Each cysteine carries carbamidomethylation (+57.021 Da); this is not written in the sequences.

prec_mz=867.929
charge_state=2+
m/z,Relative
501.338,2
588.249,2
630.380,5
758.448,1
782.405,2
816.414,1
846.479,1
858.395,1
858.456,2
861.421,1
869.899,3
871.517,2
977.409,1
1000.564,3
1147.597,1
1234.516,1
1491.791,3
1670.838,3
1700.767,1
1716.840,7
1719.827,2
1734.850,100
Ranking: {"DEEK[hydroxyisobutyryl]M[Oxidation]ELQEIQLK": 0.20, "DEEK[hydroxyisobutyryl]M[Oxidation]EIQEIQLK": 0.20}
Mass alone cannot separate the I and L versions.
Interpreted peaks (first sequence): 501.338 y4+; 588.249 b4+; 630.380 y5+; 871.517 y7+; 977.409 b7+; 1000.564 y8+; 1147.597 y9+; 1234.516 b9+; 1734.850 precursor+

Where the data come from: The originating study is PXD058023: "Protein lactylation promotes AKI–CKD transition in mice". The sample derives from Mus musculus. The sample: material: kidney. Protease used: trypsin. Acquired on timsTOF Pro. The peak lists were processed by MaxQuant, which moves fragments of known charge to their 1+ m/z.